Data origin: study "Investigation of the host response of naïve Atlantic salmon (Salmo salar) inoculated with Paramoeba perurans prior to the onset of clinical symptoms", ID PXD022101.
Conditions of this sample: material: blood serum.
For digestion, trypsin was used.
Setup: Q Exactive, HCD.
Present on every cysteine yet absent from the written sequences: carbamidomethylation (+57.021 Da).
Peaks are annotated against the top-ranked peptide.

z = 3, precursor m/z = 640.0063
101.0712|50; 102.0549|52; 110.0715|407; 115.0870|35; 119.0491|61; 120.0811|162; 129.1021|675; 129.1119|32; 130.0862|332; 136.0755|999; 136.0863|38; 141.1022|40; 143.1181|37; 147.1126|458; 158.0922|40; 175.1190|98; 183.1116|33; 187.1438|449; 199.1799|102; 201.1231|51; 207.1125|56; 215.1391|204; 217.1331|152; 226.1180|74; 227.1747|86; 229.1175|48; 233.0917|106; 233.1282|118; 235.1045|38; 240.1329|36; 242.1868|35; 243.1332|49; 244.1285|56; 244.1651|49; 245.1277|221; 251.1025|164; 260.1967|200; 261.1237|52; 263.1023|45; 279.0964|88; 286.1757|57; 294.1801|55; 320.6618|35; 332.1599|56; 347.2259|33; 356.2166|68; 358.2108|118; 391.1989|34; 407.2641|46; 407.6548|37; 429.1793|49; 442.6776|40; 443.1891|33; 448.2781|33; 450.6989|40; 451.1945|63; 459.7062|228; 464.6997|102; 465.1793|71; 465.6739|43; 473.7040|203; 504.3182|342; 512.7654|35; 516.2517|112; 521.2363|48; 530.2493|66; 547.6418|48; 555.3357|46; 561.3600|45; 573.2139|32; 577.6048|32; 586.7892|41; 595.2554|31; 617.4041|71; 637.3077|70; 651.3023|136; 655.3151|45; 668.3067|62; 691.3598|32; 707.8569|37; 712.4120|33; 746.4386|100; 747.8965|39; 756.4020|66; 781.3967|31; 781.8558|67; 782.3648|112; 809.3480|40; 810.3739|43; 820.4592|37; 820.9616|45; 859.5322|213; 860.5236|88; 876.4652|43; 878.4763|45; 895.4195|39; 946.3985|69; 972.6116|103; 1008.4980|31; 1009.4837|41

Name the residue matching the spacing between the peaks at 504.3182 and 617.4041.
That is a gap of 113.0859, so it matches leucine or isoleucine (L/I) (residue mass 113.0841).

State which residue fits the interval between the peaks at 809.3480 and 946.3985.
Here the gap is 137.0505, a match for histidine (H) with its residue mass of 137.0589.

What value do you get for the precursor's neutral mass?
That works out to 1916.997 Da: (m/z − 1.00728) × 3.

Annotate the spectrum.
  102.0549 imm(E)
  110.0715 imm(H)
  120.0811 imm(F)
  129.1021 y1-H2O
  130.0862 y1-NH3
  136.0755 imm(Y)
  147.1126 y1
  199.1799 II-CO internal
  215.1391 IE-CO internal
  217.1331 PF-CO internal
  227.1747 II internal
  242.1868 y2-H2O
  243.1332 IE internal
  244.1285 DK internal
  245.1277 PF internal
  251.1025 a2
  260.1967 y2
  261.1237 b4++
  279.0964 b2
  356.2166 IIE internal
  358.2108 LPF internal
  407.2641 y3
  464.6997 b8-H2O++
  473.7040 b8++
  504.3182 y4
  521.2363 b4
  530.2493 b9++
  555.3357 y9++
  586.7892 b10++
  617.4041 y5
  651.3023 b11++
  707.8569 b12++
  746.4386 y6
  747.8965 y13-NH3++
  756.4020 y13++
  809.3480 b7
  820.4592 y14++
  820.9616 y14++ isotope
  859.5322 y7
  946.3985 b8
  972.6116 y8

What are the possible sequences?
YDKNSNSHIIELPFIK
Estimated probability: 0.99
Runners-up: none

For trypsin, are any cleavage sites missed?
The count is 1, after K3.